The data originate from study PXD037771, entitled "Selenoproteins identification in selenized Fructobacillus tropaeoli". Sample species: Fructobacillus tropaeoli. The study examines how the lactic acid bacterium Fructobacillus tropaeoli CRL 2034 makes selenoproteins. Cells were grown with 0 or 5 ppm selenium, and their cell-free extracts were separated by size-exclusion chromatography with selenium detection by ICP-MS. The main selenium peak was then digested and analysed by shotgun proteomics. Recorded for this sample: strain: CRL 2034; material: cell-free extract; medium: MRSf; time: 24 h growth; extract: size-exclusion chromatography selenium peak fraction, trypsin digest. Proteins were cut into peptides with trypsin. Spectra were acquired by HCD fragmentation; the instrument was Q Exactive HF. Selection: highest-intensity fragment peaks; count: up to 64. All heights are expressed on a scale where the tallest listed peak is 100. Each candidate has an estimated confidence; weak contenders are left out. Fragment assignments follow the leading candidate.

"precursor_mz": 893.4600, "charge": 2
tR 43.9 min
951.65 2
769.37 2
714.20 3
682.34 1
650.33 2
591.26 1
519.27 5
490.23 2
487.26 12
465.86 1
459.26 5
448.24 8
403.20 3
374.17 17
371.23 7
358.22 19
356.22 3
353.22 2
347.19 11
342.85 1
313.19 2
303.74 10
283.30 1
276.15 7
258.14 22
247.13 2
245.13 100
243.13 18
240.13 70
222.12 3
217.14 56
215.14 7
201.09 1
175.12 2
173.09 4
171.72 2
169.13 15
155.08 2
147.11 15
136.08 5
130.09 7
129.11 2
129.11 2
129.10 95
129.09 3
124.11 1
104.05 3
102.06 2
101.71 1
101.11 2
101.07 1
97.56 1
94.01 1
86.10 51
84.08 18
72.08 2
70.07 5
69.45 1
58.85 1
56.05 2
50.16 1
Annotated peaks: 147.11 -> y1 +K | 276.15 -> y2 +E | 347.19 -> y3 +A | 448.24 -> y4 +T | 519.27 -> y5 +A | 682.34 -> y6 +Y | 769.37 -> y7 +S | 650.33 -> y12^2+ | 245.13 -> b2 +IM | 358.22 -> b3 +I | 487.26 -> b4 +E | 129.10 -> y1-H2O | 130.09 -> y1-NH3 | 258.14 -> y2-H2O | 217.14 -> a2 | 459.26 -> a4 | 155.08 -> int(AT-H2O) | 173.09 -> int(AT) | 201.09 -> int(AE) | 215.14 -> int(IE-CO) | 243.13 -> int(IE) | 353.22 -> int(IEK-H2O) | 371.23 -> int(IEK) | 374.17 -> int(MIE) | 403.20 -> int(PFGT) | 490.23 -> int(PFGTS) | 70.07 -> immonium P | 84.08 -> immonium K-NH3 | 86.10 -> immonium L/I | 101.11 -> immonium K | 102.06 -> immonium E | 104.05 -> immonium M | 136.08 -> immonium Y
Best match: IMIEKPFGTSYATAEK [0.99]
Formula: C81H128N18O25S
Precursor mass error: +2.0 ppm
Bond coverage: 10 of 15
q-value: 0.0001
Protein match: Glucose-6-phosphate 1-dehydrogenase (zwf, A0ABN9YYD4)
Residues: 144-159
Protein's organism: Fructobacillus tropaeoli
Precursor neutral mass: 1784.905 Da